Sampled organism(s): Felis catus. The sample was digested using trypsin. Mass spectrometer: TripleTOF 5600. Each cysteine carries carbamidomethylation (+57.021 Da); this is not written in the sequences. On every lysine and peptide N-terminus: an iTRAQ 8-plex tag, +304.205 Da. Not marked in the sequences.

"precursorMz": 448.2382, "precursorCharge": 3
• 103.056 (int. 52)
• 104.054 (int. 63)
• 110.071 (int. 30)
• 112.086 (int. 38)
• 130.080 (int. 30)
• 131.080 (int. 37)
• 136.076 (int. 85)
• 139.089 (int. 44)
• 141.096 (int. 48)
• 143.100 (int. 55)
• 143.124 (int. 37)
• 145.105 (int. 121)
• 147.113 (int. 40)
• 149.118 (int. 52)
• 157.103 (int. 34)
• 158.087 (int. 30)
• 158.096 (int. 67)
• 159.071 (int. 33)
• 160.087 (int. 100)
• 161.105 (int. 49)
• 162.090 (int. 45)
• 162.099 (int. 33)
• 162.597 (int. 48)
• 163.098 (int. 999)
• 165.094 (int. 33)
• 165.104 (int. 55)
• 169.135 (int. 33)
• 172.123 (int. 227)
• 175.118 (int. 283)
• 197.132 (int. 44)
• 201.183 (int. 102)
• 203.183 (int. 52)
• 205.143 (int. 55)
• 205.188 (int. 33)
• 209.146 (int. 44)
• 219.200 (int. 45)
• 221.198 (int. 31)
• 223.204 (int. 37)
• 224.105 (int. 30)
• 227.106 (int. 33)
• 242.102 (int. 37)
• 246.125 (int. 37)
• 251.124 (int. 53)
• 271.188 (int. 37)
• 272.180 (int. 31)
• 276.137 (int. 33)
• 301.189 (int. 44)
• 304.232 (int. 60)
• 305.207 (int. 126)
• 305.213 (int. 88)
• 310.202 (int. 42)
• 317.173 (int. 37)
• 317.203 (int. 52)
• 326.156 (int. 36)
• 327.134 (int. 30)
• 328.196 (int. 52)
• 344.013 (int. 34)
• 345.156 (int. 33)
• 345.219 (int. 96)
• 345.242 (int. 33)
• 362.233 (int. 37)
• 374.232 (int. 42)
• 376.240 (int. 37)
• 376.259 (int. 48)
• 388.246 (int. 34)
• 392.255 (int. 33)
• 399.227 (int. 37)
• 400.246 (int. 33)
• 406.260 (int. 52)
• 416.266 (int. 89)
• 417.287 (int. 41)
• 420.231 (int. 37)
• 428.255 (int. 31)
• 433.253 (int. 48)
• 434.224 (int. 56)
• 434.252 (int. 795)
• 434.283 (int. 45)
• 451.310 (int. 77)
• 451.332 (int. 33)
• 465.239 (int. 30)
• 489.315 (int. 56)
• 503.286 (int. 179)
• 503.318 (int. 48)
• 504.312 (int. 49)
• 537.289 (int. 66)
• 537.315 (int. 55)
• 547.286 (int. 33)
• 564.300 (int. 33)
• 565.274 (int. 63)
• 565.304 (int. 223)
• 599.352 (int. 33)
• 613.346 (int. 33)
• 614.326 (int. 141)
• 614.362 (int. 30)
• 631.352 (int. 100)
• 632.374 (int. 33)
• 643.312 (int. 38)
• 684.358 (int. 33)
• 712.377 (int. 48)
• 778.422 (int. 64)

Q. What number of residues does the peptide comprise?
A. Length: 9 residues.

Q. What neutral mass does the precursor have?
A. First m/z − 1.00728, then × 3: 1341.693 Da.

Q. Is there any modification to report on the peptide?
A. None to report.

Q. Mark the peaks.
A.
  175.118 y1+ +R
  345.219 y3+ +GI
  416.266 y4+ +A
  503.286 y5+ +S
  631.352 y6+ +Q
  778.422 y7+ +F
  434.252 b1+ +E
  565.304 b2+ +M
  712.377 b3+ +F
  328.196 y3-NH3+
  399.227 y4-NH3+
  613.346 y6-H2O+
  614.326 y6-NH3+
  547.286 b2-H2O+
  406.260 a1+
  684.358 a3+
  104.054 imm(M)
  112.086 imm(R-NH3)
  305.213 cleaved tag

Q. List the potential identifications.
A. EMFQSAGIR [near certain]

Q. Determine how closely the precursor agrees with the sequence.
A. theoretical_mz=448.2412; error=-6.7 ppm.